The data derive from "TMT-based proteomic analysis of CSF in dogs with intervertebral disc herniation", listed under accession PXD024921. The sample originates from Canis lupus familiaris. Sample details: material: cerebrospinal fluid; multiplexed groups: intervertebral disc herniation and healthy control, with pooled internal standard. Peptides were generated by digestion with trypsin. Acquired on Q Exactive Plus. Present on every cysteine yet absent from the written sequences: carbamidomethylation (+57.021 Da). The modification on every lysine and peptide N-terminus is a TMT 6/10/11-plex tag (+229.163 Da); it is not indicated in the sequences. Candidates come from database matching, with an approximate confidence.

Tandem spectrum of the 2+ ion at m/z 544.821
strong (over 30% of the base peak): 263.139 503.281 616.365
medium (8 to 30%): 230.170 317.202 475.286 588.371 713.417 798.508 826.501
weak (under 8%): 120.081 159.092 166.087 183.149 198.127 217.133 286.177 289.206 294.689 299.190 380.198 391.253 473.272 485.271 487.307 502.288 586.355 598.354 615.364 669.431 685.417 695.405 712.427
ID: SWLPIPF
Reliability: 0.99
Alternative assignments: none in contention
Modified residues: only the fixed ones
Formula: C53[13C]4H82N9[15N]O11
Intensity explained: 91%
Backbone bonds with an ion: 6 of 6
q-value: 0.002
Protein: Alpha-1-B glycoprotein (A1BG, A0A8I3MIF9)
Position in protein: 576-582
Neutral mass: 1087.627 Da
Identified fragments:
  166.087 y1
  263.139 y2
  473.272 y4
  586.355 y5
  317.202 b1
  503.281 b2
  616.365 b3
  713.417 b4
  826.501 b5
  485.271 b2-H2O
  598.354 b3-H2O
  695.405 b4-H2O
  289.206 a1
  475.286 a2
  588.371 a3
  798.508 a5
  120.081 immonium F
  159.092 immonium W
  230.170 tag ion